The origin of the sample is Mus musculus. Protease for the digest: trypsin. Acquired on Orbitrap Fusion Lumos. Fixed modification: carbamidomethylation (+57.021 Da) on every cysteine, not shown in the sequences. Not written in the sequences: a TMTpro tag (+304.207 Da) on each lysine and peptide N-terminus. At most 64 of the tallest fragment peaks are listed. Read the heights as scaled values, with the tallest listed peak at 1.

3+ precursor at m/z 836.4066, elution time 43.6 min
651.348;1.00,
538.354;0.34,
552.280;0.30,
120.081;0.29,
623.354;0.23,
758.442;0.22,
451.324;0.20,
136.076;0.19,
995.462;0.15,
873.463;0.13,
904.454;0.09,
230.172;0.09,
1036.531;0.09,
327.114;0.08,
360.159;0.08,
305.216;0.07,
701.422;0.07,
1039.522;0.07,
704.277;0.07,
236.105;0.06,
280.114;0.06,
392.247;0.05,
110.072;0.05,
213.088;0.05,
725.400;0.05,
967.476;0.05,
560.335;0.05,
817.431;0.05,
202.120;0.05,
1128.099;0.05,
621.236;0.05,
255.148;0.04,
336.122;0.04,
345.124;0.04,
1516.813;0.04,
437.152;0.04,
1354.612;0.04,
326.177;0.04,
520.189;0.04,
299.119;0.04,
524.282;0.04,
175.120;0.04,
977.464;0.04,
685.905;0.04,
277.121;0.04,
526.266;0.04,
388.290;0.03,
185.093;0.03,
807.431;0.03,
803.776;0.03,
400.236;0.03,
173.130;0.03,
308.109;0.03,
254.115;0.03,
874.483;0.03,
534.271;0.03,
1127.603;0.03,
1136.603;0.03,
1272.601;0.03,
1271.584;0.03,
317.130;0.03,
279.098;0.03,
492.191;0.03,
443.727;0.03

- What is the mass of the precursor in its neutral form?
  Subtract 1.00728 from the m/z and multiply the result by 3: 2506.198 Da.

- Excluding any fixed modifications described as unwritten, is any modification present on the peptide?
  No reportable modification.

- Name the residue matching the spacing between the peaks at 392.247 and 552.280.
  A gap of 160.033 fits cysteine (C) with carbamidomethylation, residue mass 160.031.

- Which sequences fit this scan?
  SCVPSCFETVYDGYSK [probable]

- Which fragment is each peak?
  120.081 -> F immonium, 136.076 -> Y immonium, 185.093 -> int(PS), 277.121 -> int(FE), 279.098 -> int(YD), 280.114 -> int(CF-CO), 305.216 -> tag ion, 308.109 -> int(CF), 327.114 -> int(PSC-H2O), 336.122 -> int(YDG), 345.124 -> int(PSC), 392.247 -> b1, 437.152 -> int(CFE), 451.324 -> y1, 492.191 -> int(PSCF), 524.282 -> a2, 534.271 -> b2-H2O, 538.354 -> y2, 552.280 -> b2, 621.236 -> int(PSCFE), 623.354 -> a3, 651.348 -> b3, 701.422 -> y3, 758.442 -> y4, 817.431 -> b5-H2O, 873.463 -> y5, 967.476 -> a6, 977.464 -> b6-H2O, 995.462 -> b6, 1036.531 -> y6, 1271.584 -> b8, 1354.612 -> b9-H2O

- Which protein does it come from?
  Ly-6/neurotoxin-like protein 1 (Lynx1, P0DP60), residues 63 to 78.

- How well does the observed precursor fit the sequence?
  The computed m/z is 836.4075; the error is therefore -1.0 ppm.

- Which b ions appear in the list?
  b1, b2, b3, b6 and b8.

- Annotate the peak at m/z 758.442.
  m/z: 758.442 | Ion: y4 | Description: the last 4 residues (GYSK), charge 1+